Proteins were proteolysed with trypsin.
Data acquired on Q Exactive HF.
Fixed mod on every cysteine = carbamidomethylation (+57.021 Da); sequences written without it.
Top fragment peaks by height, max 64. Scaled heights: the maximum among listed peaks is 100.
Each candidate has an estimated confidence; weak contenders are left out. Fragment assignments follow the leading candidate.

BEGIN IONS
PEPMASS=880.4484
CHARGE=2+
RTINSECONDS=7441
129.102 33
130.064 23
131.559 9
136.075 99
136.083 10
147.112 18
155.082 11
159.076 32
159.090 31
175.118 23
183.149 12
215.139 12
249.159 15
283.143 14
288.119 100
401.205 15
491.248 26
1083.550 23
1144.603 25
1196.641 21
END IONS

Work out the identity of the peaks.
{"147.112": "y1 +K", "491.248": "y4 +SEQ", "1083.550": "y9", "1196.641": "y10 +L", "159.076": "b2 +TG", "288.119": "b3 +E", "401.205": "b4 +I", "129.102": "y1-H2O", "136.075": "Imm-Y"}

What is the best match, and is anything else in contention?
{"TGEIYLAFFNLSEQK": 0.99}

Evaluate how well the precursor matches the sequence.
The m/z should be 880.4487 in theory, so the error is -0.3 ppm.

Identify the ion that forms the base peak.
The ion observed at m/z 288.119 is b3. It represents the first 3 residues (TGE), charge 1+.

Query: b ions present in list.
b2, b3 and b4.

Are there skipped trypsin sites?
Missed cleavages: none.